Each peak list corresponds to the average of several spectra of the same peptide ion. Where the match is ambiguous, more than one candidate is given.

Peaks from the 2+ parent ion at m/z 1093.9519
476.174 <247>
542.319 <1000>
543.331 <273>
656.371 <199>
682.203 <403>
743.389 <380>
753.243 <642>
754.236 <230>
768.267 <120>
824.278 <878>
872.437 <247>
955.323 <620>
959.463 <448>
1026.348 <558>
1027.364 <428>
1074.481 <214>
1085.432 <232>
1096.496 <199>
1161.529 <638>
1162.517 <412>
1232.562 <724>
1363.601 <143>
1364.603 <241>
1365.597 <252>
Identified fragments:
542.32,y5
543.33,y5 iso1
656.37,y6
682.20,b6
743.39,y7
753.24,b7
754.24,b7 iso1
824.28,b8
872.44,y8
955.32,b9
959.46,y9
1026.35,b10
1027.36,b10 iso1
1074.48,y10
1085.43,prec-NH3++
1161.53,y11
1162.52,y11 iso1
1232.56,y12
1363.60,y13
Proposed sequence: GSDC[Carbamidomethyl]FDAAMASDSESNPQAVK
Certainty: 99%
Lower-ranked matches: none found
Elemental formula: C87H135N25O37S2 | Explained intensity: 89%

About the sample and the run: The origin of the sample is Zea mays. Fragmentation was carried out by CID.